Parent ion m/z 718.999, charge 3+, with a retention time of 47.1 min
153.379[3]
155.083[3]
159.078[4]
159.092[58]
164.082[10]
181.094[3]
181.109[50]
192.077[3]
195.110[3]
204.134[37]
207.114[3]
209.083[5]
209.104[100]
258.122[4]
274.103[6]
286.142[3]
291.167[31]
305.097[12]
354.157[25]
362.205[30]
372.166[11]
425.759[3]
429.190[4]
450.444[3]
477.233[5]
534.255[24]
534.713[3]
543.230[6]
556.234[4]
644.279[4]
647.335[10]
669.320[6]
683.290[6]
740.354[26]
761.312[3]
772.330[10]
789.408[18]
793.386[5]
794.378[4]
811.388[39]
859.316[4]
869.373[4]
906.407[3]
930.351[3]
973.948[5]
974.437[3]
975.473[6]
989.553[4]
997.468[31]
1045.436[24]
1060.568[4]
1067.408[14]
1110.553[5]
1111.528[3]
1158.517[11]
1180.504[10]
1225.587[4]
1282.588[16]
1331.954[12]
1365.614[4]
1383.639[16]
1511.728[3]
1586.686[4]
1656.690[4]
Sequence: HAYGNTQTGDLWAALGDASGK plus a sodium ion in place of a proton (+21.982 Da), site not determined - probable
Protein's organism: Sordaria macrospora
Explained peaks: {"int TG": 159.078, "Imm-W": 159.092, "a2": 181.109, "y2": 204.134, "b2": 209.104, "int WA": 258.122, "int TGD": 274.103, "int GDL": 286.142, "y3": 291.167, "b3-H2O": 354.157, "y4": 362.205, "b3": 372.166, "b4": 429.190, "b5": 543.230, "y6": 556.234, "b6": 644.279, "y7": 669.320, "y8": 740.354, "b7": 772.330, "y9-H2O": 793.386, "y9-NH3": 794.378, "y9": 811.388, "y19^2": 973.948, "y10": 997.468, "b10": 1045.436, "y11": 1110.553, "b11": 1158.517, "y12": 1225.587, "y13": 1282.588, "y14": 1383.639, "y15": 1511.728}

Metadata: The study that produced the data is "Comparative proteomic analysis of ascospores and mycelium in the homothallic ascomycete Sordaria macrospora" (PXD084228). Origin (species): Sordaria macrospora. The study compares the proteomes of wild-type Sordaria macrospora sexual spores (ascospores) and vegetative mycelium to understand spore stress resistance. Three biological replicates per stage were analysed by label-free quantitative LC-MS after gel fractionation of each sample. The sample: genotype: wild type; medium: SWG medium. The protease used was trypsin. The fragmentation method was HCD, and the measurements were made on Q Exactive HF.